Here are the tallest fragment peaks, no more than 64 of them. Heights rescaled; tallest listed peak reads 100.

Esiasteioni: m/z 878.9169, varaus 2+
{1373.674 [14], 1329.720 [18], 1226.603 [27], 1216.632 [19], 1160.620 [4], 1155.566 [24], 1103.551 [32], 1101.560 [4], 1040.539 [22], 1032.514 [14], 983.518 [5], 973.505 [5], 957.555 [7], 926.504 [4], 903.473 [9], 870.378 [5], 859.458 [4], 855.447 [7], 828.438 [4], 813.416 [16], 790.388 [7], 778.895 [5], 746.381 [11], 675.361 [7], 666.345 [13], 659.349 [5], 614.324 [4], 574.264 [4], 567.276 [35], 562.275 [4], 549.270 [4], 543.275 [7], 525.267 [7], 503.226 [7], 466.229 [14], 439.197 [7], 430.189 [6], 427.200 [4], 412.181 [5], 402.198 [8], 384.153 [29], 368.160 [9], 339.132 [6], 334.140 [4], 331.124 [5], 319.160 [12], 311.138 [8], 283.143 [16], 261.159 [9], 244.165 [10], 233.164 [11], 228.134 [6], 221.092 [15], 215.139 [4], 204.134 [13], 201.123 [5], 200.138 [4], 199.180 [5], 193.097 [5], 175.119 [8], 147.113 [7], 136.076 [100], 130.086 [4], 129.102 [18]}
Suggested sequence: YGYFADGGLFVTFDGK, probability 99%
Modifications: none | Chemical formula: C85H113N17O24 | Calculated monoisotopic mass: 1755.8144 Da | Explained intensity: 63% | Bonds covered: 14 of 15 | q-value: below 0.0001 | Protein's organism: Nasonia vitripennis | Residues whose order the peaks leave open: Y1-G2
Peaks accounted for: 147.113 [y1+] | 204.134 [y2+] | 319.160 [y3+] | 466.229 [y4+] | 567.276 [y5+] | 666.345 [y6+] | 813.416 [y7+] | 926.504 [y8+] | 983.518 [y9+] | 1040.539 [y10+] | 1155.566 [y11+] | 1226.603 [y12+] | 1373.674 [y13+] | 221.092 [b2+] | 384.153 [b3+] | 129.102 [y1-H2O+] | 130.086 [y1-NH3+] | 549.270 [y5-H2O+] | 193.097 [a2+] | 201.123 [int(VT)] | 228.134 [int(GGL)] | 233.164 [int(LF-CO)] | 261.159 [int(LF)] | 283.143 [int(YF-CO)] | 311.138 [int(YF)] | 334.140 [int(FAD)] | 368.160 [int(GYF)] | 439.197 [int(GYFA)] | 136.076 [Y immonium]

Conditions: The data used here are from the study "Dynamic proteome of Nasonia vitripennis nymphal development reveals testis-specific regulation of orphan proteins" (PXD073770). Sample source (organism): Nasonia vitripennis. For digestion, trypsin was used. Tandem mass spectra were obtained on Q Exactive HF.